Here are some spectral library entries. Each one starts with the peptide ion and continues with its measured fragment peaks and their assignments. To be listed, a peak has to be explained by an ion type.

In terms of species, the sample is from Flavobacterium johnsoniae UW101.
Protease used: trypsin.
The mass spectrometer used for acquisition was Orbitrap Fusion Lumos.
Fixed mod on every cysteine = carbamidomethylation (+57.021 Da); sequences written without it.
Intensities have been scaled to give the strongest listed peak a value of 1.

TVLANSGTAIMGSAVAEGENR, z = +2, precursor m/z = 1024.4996
175.117, 0.25 y1;
201.122, 0.41 b2;
289.161, 0.27 y2;
314.206, 0.28 b3;
373.190, 0.64 int. AIMG;
675.300, 0.40 y6;
989.463, 0.58 y10;
1120.499, 1.00 y11;
1233.584, 0.38 y12;
1304.623, 0.56 y13;
1549.709, 0.34 y16
How sure: 99%